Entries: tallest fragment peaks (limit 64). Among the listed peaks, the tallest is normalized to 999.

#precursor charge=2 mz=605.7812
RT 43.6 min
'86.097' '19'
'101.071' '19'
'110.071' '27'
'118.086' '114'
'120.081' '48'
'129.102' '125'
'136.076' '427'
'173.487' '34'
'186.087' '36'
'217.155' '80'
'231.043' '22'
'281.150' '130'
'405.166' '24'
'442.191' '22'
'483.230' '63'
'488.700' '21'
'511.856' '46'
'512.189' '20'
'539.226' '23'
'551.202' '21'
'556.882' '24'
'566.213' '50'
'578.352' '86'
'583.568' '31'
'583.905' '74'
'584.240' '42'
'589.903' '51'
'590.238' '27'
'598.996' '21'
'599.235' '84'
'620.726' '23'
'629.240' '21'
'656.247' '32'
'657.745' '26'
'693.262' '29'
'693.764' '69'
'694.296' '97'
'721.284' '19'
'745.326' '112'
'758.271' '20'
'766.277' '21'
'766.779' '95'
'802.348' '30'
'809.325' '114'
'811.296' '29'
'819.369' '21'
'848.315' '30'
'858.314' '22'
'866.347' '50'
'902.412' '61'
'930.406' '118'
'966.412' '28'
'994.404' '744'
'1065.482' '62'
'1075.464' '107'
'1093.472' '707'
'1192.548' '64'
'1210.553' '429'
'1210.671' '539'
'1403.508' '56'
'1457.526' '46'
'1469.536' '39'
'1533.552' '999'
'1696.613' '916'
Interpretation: RM[Oxidation]QDFDGQVV
Match probability: 0.99
Mods: oxidation on M2 | Theoretical neutral mass: 1209.5448 Da | Mass error: +2.5 ppm | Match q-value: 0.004 | Source protein: RCC1-like G exchanging factor-like protein (RCC1L, Q96I51) | Location: 224-233 | Organism: Homo sapiens | Measured neutral mass: 1209.548 Da
Labelled peaks:
| m/z | ion |
|---|---|
| 101.071 | imm. Q |
| 118.086 | y1 |
| 120.081 | imm. F |
| 217.155 | y2 |
| 405.166 | b6++ |
| 483.230 | b4-CH4SO |
| 488.700 | b8-H2O++ |
| 694.296 | b5 |
| 745.326 | b6-CH4SO |
| 802.348 | b7-CH4SO |
| 809.325 | b6 |
| 866.347 | b7 |
| 930.406 | b8-CH4SO |
| 966.412 | a8 |
| 994.404 | b8 |
| 1065.482 | a9 |
| 1075.464 | b9-H2O |
| 1093.472 | b9 |
| 1210.553 | p |

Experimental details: The sample under study is from Homo sapiens. Sample conditions: run type: fraction series; strain: SK-N-MC expressing HLA-A*02:01; material: cells; health: Ewing sarcoma; treatment: untreated; extract: HLA class I peptides (bb7.2 immunoprecipitation); fraction: 7. The workflow contained no protease digestion step. The measurements were made on Orbitrap Fusion.